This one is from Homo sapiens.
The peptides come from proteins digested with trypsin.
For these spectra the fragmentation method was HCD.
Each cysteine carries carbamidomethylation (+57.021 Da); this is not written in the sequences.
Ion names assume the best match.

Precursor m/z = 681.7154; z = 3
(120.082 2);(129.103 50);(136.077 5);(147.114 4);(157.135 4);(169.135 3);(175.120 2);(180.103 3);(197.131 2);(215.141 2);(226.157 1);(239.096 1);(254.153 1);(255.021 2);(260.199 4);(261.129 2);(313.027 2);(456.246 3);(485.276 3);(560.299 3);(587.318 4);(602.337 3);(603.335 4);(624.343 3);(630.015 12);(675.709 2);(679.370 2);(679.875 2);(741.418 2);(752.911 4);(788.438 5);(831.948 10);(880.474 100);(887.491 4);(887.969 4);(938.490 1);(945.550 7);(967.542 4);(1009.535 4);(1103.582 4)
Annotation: 175.12 is y_1; 967.54 is y_8; 679.37 is y_11²⁺; 752.91 is y_12²⁺; 788.44 is y_13²⁺; 831.95 is y_14²⁺; 880.47 is y_15²⁺; 587.32 is y_15³⁺; 630.02 is y_16³⁺; 675.71 is precursor-H2O³⁺; 197.13 is internal TI-H2O; 215.14 is internal TI; 226.16 is internal KP; 120.08 is immonium F; 136.08 is immonium Y; 679.88 is y_11²⁺ 13C
Matches:
#1 [Acetyl]-IKPSAFYARPQQTIQPR	almost certain, 99%
Precursor mass error: +8.9 ppm
Bond coverage: 8 of 16
Protein: Doublecortin domain-containing protein 2B (DCDC2B, A2VCK2)
Position in protein: 257-273
Species: Homo sapiens
Measured neutral mass: 2042.124 Da
Stretches of unproven order: Y7-R9, P10-P16